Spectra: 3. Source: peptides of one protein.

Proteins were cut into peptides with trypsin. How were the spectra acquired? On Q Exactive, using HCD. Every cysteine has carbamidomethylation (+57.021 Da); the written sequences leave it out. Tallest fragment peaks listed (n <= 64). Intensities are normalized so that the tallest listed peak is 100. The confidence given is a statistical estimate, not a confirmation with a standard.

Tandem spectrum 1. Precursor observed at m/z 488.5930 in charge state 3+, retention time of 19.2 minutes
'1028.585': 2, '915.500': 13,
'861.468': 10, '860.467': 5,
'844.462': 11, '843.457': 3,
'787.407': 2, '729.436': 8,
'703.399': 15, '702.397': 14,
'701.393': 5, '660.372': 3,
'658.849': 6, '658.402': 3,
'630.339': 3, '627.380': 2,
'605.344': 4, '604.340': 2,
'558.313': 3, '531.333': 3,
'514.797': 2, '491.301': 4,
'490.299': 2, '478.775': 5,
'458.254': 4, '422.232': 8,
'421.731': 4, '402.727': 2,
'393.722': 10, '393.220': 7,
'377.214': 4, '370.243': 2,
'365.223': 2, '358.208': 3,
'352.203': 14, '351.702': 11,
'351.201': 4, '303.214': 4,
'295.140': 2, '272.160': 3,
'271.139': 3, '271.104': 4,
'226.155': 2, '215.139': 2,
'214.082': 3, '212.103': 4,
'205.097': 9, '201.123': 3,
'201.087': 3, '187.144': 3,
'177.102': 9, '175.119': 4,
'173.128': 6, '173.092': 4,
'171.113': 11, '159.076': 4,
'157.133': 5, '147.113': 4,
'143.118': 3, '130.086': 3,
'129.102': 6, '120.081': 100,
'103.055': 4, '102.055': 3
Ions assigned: 147.113: y1 +K, 303.214: y2 +R, 658.402: y5 +NQI, 729.436: y6 +A, 365.223: y6^2, 844.462: y7 +D, 915.500: y8 +A, 458.254: y8^2, 1028.585: y9 +L, 514.797: y9^2, 558.313: y10^2 +S, 630.339: y12^2 +GS, 658.849: y13^2 +G, 205.097: b2 +FG, 129.102: y1-18, 130.086: y1-17, 177.102: a2, 173.128: internal SL-28, 201.123: internal SL, 272.160: internal SLA, 120.081: immonium F
Best match: FGGSSLADANQIRK
Probability: 0.99

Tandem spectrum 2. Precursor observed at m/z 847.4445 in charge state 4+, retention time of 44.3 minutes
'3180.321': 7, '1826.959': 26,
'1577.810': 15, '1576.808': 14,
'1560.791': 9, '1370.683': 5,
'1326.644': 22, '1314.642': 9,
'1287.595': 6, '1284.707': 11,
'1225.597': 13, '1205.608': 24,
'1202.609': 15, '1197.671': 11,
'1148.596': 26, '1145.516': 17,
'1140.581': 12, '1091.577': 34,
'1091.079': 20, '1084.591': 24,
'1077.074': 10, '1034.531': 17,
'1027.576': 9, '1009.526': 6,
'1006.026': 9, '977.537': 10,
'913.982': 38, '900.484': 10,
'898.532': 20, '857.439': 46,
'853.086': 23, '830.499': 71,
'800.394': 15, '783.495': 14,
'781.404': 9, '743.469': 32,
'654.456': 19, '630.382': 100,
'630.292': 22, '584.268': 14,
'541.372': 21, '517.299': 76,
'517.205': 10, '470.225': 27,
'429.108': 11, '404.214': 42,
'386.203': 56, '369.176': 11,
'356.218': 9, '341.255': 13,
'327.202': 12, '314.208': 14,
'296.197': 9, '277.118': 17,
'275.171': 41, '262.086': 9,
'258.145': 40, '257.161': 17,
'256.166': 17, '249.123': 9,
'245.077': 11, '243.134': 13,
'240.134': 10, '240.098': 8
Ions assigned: 275.171: y2 +QK, 404.214: y3 +E, 517.299: y4 +I, 630.382: y5 +I, 743.469: y6 +I, 830.499: y7 +S, 977.537: y8 +M(ox), 1091.577: y9 +N, 1560.791: y14, 341.255: b3 +KVL, 541.372: b5 +SI, 654.456: b6 +L, 783.495: b7 +E, 898.532: b8 +D, 1027.576: b9 +E, 1084.591: b10 +G, 1197.671: b11 +L, 1284.707: b12 +S, 1576.808: b14 +YE, 857.439: b15^2 +H, 1826.959: b16 +I, 913.982: b16^2, 1006.026: b18^2 +PS, 1034.531: b19^2 +G, 1091.079: b20^2 +I, 1148.596: b21^2 +D, 1205.608: b22^2 +N, 853.086: b23^3 +M(ox), 257.161: y2-18, 258.145: y2-17, 386.203: y3-18, 1370.683: b25-17^2, 243.134: internal LE, 245.077: internal ED, 262.086: internal NM(ox), 296.197: internal LSI-18, 314.208: internal LSI, 356.218: internal ILE, 470.225: internal PSGID, 517.205: internal SYEH, 584.268: internal PSGIDN, 1577.810: b14 isotope
Best match: KVLSILEDEGLSYEHIPSGIDNM(ox)SIIIEQK
Probability: 0.99

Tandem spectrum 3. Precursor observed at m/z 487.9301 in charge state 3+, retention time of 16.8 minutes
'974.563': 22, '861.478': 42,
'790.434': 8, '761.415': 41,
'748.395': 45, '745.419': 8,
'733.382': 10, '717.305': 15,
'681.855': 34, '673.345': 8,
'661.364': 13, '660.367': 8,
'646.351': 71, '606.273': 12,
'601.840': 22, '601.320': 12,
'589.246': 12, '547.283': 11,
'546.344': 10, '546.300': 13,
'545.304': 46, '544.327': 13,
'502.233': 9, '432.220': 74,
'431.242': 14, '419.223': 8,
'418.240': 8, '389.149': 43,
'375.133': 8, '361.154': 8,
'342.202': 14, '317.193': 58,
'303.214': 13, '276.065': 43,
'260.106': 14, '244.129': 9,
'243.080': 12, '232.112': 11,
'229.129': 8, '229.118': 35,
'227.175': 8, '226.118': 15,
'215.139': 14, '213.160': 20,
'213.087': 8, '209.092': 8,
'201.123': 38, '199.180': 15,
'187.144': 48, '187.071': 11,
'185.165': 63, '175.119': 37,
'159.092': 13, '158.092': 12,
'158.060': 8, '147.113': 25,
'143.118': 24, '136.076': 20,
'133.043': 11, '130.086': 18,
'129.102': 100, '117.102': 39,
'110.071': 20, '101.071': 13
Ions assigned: 147.113: y1 +K, 303.214: y2 +R, 418.240: y3 +D, 661.364: y5 +DK, 748.395: y6 +S, 861.478: y7 +L, 431.242: y7^2, 974.563: y8 +I, 544.327: y9^2 +I, 601.840: y10^2 +D, 681.855: y11^2 +C, 260.106: b2 +VC, 375.133: b3 +D, 129.102: y1-18, 130.086: y1-17, 673.345: y11-17^2, 232.112: a2, 342.202: internal DII, 389.149: internal CDI, 502.233: internal CDII, 133.043: immonium C(cam)
Best match: VCDIILSDKDRK
Probability: 0.99

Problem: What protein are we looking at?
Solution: Aspartokinase (Cthe_1375, A3DF78, Acetivibrio thermocellus).

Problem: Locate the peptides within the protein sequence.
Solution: FGGSSLADANQIRK (6-19), VCDIILSDKDRK (20-31), KVLSILEDEGLSYEHIPSGIDNMSIIIEQK (326-355).

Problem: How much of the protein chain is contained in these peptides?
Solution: Coverage: 56 of 449 residues, 12%.